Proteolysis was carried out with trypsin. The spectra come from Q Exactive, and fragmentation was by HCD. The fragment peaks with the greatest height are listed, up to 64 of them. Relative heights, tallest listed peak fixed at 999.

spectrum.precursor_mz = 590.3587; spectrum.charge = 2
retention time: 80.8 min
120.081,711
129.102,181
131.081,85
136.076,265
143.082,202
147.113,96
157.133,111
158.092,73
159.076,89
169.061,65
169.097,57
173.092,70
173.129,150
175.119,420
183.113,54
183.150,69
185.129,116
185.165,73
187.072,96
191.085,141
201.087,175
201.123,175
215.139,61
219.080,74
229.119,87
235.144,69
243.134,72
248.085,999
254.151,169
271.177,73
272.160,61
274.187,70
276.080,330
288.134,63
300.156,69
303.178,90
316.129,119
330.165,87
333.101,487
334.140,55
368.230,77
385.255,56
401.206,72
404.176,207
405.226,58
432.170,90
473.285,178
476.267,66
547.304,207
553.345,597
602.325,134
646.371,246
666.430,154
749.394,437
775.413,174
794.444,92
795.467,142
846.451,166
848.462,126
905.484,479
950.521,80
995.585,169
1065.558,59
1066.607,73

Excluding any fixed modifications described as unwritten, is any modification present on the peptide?
None to report.

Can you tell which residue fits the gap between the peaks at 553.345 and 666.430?
For a gap of 113.085, the match is leucine or isoleucine (L/I), with residue mass 113.084.

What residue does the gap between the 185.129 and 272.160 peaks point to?
Delta = 87.031; match: serine (S) (residue mass 87.032).

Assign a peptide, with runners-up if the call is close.
IASLEIPAPIR (confidence 99%)

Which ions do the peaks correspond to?
y1+ (175.119) | y3+ (385.255) | y5+ (553.345) | y6+ (666.430) | y9+ (995.585) | b2+ (185.129) | b3+ (272.160) | b8+ (795.467) | y1-NH3+ (158.092) | y2-NH3+ (271.177) | y3-NH3+ (368.230) | b3-H2O+ (254.151) | a2+ (157.133) | internal-SLE (330.165) | internal-ASLE (401.206)